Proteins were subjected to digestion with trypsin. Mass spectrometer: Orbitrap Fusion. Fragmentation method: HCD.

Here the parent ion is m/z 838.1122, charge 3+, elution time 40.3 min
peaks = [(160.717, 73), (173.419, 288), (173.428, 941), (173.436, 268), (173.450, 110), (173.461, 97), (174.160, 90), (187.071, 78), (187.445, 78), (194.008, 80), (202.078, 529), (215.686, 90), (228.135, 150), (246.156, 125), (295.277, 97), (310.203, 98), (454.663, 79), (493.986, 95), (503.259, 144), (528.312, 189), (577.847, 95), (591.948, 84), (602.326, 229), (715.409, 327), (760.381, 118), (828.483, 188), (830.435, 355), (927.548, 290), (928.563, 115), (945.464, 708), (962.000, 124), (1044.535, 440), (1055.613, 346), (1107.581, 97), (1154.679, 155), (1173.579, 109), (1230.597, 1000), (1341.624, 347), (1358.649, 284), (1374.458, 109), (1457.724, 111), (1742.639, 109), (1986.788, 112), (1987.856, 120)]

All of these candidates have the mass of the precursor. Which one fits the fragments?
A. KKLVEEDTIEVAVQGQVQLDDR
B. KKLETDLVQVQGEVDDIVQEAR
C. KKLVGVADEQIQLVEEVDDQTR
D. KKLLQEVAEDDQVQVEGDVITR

Option: B; peptide: KKLETDLVQVQGEVDDIVQEAR. Per candidate, the matched b and y ions number 0 for A, 17 for B, 0 for C and 0 for D.

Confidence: 0.99
Interpreted peaks:
y2 246.16
y4 503.26
y5 602.33
y7 830.44
y8 945.46
y9 1044.54
y10 1173.58
y11 1230.60
y12 1358.65
y13 1457.72
b6 715.41
b7 828.48
b8 927.55
b9 1055.61
b9^2+ 528.31
b10 1154.68
b10^2+ 577.85
y12-NH3 1341.62
internal GE 187.07
internal VQ 228.14